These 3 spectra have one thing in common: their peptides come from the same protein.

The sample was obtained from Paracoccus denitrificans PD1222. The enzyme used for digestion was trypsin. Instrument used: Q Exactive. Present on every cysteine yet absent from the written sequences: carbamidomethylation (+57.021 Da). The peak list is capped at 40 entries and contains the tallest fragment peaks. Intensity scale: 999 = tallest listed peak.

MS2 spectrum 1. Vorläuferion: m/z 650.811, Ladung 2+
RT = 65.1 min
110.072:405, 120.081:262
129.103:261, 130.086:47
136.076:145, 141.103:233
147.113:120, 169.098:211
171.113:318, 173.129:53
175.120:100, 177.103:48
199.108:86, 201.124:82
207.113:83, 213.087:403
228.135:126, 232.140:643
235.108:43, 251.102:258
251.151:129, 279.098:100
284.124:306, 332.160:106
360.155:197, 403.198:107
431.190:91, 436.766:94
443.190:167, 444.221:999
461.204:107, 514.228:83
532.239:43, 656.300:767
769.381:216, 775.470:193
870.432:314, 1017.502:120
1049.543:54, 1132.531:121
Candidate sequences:
1. APDFTLPDPDGR: very high, 99%
Assigned peaks: 120.081: imm(F); 141.103: a2; 169.098: b2; 175.120: y1; 213.087: internal PD; 232.140: y2; 284.124: b3; 360.155: internal PDF; 403.198: a4; 431.190: b4; 444.221: y4; 461.204: internal PDFT; 514.228: b5-H2O; 532.239: b5; 656.300: y6; 769.381: y7; 870.432: y8; 1017.502: y9; 1132.531: y10

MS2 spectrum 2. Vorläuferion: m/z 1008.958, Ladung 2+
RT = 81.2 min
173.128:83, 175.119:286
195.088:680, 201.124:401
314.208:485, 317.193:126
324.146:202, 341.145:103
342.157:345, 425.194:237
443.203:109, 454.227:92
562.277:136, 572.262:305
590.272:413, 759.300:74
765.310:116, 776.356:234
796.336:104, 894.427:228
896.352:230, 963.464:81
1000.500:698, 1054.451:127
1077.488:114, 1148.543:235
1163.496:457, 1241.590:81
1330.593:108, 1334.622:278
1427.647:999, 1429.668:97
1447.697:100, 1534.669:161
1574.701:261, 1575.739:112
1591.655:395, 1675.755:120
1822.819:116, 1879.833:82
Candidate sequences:
1. HGFTFPYLYDESQDAAR: very high, 99%
Assigned peaks: 175.119: y1; 195.088: b2; 317.193: y3; 324.146: b3-H2O; 342.157: b3; 425.194: b4-H2O; 443.203: b4; 562.277: a5; 572.262: b5-H2O; 590.272: b5; 776.356: y7; 963.464: b8; 1054.451: y9; 1330.593: y11; 1427.647: y12; 1574.701: y13; 1675.755: y14; 1822.819: y15; 1879.833: y16

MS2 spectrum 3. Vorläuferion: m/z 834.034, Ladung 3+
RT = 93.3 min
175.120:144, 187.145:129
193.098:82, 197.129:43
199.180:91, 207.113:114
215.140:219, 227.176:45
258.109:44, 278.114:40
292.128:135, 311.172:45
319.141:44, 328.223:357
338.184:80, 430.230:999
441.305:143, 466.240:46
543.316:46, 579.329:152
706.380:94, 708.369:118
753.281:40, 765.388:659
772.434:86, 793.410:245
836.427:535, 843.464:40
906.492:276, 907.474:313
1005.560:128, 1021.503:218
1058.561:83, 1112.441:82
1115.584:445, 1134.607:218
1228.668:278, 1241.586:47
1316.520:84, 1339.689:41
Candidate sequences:
1. AYGAECTPDFFGYNAAGELQYR: very high, 99%
Assigned peaks: 175.120: y1; 207.113: a2; 258.109: internal GAE; 292.128: b3; 338.184: y2; 466.240: y3; 579.329: y4; 708.369: y5; 753.281: b7; 765.388: y6; 836.427: y7; 907.474: y8; 1021.503: y9; 1112.441: b10; 1241.586: y11; 1316.520: b12
Likely interfering peptide: LTNGFEVISYIPGEK [z=2] - 215.140: b2; 430.230: y4; 543.316: y5; 706.380: y6; 793.410: y7; 906.492: y8; 1005.560: y9; 1134.607: y10

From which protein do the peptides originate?
Redoxin domain protein (Pden_4022, A1B994).

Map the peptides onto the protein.
APDFTLPDPDGR (14-25), HGFTFPYLYDESQDAAR (97-113), AYGAECTPDFFGYNAAGELQYR (114-135).

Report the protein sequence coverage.
Out of 183 residues, 51; that is 28%.